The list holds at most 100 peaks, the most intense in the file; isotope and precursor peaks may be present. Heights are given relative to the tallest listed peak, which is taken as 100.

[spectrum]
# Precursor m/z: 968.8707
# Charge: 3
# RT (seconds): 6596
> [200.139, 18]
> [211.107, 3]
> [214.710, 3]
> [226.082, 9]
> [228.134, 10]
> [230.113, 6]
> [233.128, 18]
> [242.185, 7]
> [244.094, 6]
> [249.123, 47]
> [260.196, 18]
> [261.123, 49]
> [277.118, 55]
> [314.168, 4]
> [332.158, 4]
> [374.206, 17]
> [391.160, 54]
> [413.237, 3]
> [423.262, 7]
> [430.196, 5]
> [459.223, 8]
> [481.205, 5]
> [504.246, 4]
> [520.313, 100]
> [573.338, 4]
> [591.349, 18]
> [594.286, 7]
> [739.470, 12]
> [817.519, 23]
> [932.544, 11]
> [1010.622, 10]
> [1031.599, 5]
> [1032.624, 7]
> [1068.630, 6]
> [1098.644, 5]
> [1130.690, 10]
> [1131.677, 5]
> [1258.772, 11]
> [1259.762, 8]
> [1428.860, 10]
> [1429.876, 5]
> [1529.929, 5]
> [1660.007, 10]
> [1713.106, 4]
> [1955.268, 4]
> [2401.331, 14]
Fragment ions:
260.20 → y2
423.26 → y3
520.31 → y4
591.35 → y5
817.52 → y7
932.54 → y8
1031.60 → y9
1130.69 → y10
1258.77 → y11
1529.93 → y14
2401.33 → y22
277.12 → b2
391.16 → b3
504.25 → b4
242.19 → y2-H2O
1098.64 → y20-NH3++
249.12 → a2
200.14 → internal NL-CO
226.08 → internal EN-H2O
228.13 → internal NL
230.11 → internal TQ
233.13 → internal PY-CO
244.09 → internal EN
261.12 → internal PY
314.17 → internal AEI
332.16 → internal APY
374.21 → internal PYI
413.24 → internal DLLA
Peptide: FENLSTQAEILETGIKVVDLLAPYIK [near certain, 99%]
Modified residues: none
Calculated monoisotopic mass: 2903.5896 Da
Cleavages seen: 13 of 25
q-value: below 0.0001
Organism: Priestia megaterium

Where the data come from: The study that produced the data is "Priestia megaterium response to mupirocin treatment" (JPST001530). The sample was sourced from Priestia megaterium NBRC 15308 = ATCC 14581. Proteomic analysis of Priestia megaterium cells on a Q Exactive mass spectrometer. The digestion used trypsin. The mass spectrometer was Q Exactive.